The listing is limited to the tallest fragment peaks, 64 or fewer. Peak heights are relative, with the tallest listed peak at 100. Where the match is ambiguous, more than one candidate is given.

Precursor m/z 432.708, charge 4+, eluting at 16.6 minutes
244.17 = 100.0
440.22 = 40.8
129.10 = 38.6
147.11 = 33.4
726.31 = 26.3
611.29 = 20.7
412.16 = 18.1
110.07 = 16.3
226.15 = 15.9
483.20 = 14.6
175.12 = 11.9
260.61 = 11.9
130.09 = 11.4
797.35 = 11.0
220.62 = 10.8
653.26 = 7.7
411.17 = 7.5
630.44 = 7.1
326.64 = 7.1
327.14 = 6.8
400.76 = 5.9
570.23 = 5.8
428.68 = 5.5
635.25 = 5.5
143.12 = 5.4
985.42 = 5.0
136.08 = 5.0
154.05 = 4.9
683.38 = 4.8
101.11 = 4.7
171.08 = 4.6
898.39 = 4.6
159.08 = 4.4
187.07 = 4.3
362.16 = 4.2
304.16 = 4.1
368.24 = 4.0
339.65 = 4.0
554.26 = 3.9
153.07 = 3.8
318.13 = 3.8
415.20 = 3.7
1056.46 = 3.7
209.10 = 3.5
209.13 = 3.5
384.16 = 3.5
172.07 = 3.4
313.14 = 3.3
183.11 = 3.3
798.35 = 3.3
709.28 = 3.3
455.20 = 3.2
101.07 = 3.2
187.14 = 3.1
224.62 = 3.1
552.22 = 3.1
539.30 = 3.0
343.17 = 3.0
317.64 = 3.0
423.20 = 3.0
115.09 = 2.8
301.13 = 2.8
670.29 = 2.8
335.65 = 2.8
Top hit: QYHASTADGNPARDPK
Chance of being right: 60%
What each peak is: 244.17 is y2, 440.22 is int(PARD), 129.10 is y1-H2O, 147.11 is y1, 412.16 is b3-NH3, 110.07 is imm H, 226.15 is y2-H2O, 483.20 is b4-NH3, 130.09 is y1-NH3, 411.17 is b3-H2O, 570.23 is b5-NH3, 428.68 is b8-H2O²⁺, 136.08 is imm Y, 683.38 is y6, 101.11 is imm K, 101.07 is a1, 343.17 is int(ARD), 670.29 is b6-H2O, 335.65 is b6-H2O²⁺

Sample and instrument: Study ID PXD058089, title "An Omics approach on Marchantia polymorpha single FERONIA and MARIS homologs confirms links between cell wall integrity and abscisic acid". The biological source of the sample is Marchantia polymorpha. Sample details: run type: fraction series; material: thallus with rhizoids; pooled conditions: Tak-1, Tak-2, Mpfer-1, Mpmri-1; extract: strong cation exchange fractionation; fraction: SCX fraction 8. Enzyme used for proteolysis: trypsin. Setup: Q Exactive Plus, HCD.